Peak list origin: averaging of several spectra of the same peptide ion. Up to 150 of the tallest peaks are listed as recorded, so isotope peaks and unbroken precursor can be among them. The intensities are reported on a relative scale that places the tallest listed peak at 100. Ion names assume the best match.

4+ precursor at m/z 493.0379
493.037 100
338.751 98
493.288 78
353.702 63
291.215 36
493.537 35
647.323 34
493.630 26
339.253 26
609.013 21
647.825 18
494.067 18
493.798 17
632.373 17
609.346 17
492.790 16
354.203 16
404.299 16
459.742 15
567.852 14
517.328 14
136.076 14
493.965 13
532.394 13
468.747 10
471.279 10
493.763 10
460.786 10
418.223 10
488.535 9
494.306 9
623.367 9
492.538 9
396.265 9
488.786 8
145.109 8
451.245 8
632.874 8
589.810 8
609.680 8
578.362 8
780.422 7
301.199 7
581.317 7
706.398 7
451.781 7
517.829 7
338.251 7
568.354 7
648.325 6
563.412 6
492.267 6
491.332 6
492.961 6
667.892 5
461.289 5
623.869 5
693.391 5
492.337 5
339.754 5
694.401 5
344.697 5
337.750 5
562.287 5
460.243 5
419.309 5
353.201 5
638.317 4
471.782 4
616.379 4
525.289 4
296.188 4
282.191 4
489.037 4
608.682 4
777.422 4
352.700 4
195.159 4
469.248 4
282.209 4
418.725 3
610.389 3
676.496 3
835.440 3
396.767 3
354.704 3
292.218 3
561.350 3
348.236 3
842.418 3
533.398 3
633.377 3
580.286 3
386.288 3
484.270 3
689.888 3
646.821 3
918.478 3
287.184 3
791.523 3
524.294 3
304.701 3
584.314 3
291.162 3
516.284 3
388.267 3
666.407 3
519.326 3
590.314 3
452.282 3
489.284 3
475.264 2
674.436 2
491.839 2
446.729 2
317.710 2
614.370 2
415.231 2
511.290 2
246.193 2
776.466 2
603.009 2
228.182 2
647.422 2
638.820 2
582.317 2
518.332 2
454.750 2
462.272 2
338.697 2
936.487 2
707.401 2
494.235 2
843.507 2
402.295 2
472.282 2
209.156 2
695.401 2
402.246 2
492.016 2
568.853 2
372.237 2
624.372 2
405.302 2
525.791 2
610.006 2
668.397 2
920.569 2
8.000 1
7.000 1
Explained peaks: 291.22 [y1 +K(itraq4)]; 563.41 [y2 +K(itraq4)]; 282.21 [y2^2+]; 676.50 [y3 +I]; 338.75 [y3^2+]; 791.52 [y4 +D]; 396.27 [y4^2+]; 920.57 [y5 +E]; 460.79 [y5^2+]; 517.33 [y6^2+ +L]; 567.85 [y7^2+ +T]; 632.37 [y8^2+ +E]; 689.89 [y9^2+ +D]; 209.16 [b1^2+ +(itraq4)-K(itraq4)]; 296.19 [b3^2+ +SS]; 706.40 [b4 +D]; 353.70 [b4^2+]; 835.44 [b5 +E]; 418.22 [b5^2+]; 936.49 [b6 +T]; 468.75 [b6^2+]; 525.29 [b7^2+ +L]; 589.81 [b8^2+ +E]; 647.32 [b9^2+ +D]; 451.78 [y5-H2O^2+]; 623.37 [y8-H2O^2+]; 287.18 [b3-H2O^2+]; 344.70 [b4-H2O^2+]; 918.48 [b6-H2O]; 459.74 [b6-H2O^2+]; 516.28 [b7-H2O^2+]; 638.32 [b9-H2O^2+]; 488.54 [precursor-H2O^4+]; 488.79 [precursor-NH3^4+]; 493.04 [precursor^4+]; 386.29 [internal IK(itraq4)]; 145.11 [cleaved tag]; 292.22 [y1 isotope]; 339.25 [y3^2+ isotope]; 339.75 [y3^2+ 2nd isotope]; 354.20 [b4^2+ isotope]; 354.70 [b4^2+ 2nd isotope]; 396.77 [y4^2+ isotope]; 418.73 [b5^2+ isotope]; 452.28 [y5-H2O^2+ isotope]; 460.24 [b6-H2O^2+ isotope]; 461.29 [y5^2+ isotope]; 469.25 [b6^2+ isotope]; 489.04 [precursor-NH3^4+ isotope]; 489.28 [precursor-NH3^4+ 2nd isotope]; 493.29 [precursor^4+ isotope]; 493.54 [precursor^4+ 2nd isotope]; 517.83 [y6^2+ isotope]; 518.33 [y6^2+ 2nd isotope]; 525.79 [b7^2+ isotope]; 568.35 [y7^2+ isotope]; 568.85 [y7^2+ 2nd isotope]; 590.31 [b8^2+ isotope]; 623.87 [y8-H2O^2+ isotope]; 624.37 [y8-H2O^2+ 2nd isotope]; 632.87 [y8^2+ isotope]; 633.38 [y8^2+ 2nd isotope]; 638.82 [b9-H2O^2+ isotope]; 647.83 [b9^2+ isotope]; 648.33 [b9^2+ 2nd isotope]; 707.40 [b4 isotope]
Assignment: (itraq4)-K(itraq4)SSDETLEDIK(itraq4)K(itraq4) - 99%
PTMs: an iTRAQ 4-plex tag on the N-terminus, an iTRAQ 4-plex tag on K1, an iTRAQ 4-plex tag on K11 and an iTRAQ 4-plex tag on K12 | Chemical formula: C74[13C]12H149N19[15N]4O28 | Order not shown by the fragments: none

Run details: Sample organism: Plasmodium falciparum. Dissociation method: HCD.